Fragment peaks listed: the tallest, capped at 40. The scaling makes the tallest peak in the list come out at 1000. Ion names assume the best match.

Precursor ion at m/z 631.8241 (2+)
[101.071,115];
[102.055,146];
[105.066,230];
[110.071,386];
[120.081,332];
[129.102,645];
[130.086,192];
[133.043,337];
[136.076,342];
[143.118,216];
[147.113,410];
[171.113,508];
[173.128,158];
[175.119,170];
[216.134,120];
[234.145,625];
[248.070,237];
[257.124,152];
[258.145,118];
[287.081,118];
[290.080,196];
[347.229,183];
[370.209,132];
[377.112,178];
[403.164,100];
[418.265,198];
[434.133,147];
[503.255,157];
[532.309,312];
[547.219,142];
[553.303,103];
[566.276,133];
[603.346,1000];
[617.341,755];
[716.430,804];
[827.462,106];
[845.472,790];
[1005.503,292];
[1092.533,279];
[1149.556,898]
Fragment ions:
147.113  y1 +K
234.145  y2 +S
347.229  y3 +L
418.265  y4 +A
532.309  y5 +N
603.346  y6 +A
716.430  y7 +I
845.472  y8 +E
1005.503  y9 +C[Carbamidomethyl]
503.255  y9++
1092.533  y10 +S
1149.556  y11 +G
171.113  b2 +IG
258.145  b3 +S
547.219  b5 +C[Carbamidomethyl]E
129.102  y1-H2O
130.086  y1-NH3
216.134  y2-H2O
827.462  y8-H2O
566.276  y11-H2O++
143.118  a2
248.070  internal-SC[Carbamidomethyl]
257.124  internal-ANA
290.080  internal-C[Carbamidomethyl]E
370.209  internal-IANA
377.112  internal-SC[Carbamidomethyl]E
403.164  internal-C[Carbamidomethyl]EI
434.133  internal-GSC[Carbamidomethyl]E
102.055  imm E
133.043  imm C(cam)
Match: IGSC[Carbamidomethyl]EIANALSK
How sure: confident, 99%
Next best: -
PTMs: carbamidomethylation on C4; Calculated monoisotopic mass: 1261.6336 Da; Cleavages seen: 11 of 11; Observed mass: 1261.634 Da; Peptide ends: one end was not made by the enzyme

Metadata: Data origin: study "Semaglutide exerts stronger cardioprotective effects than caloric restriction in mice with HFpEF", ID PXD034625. Species sampled: Mus musculus. Sample details: material: blood plasma. Protein cleavage by trypsin. Which fragmentation method? HCD.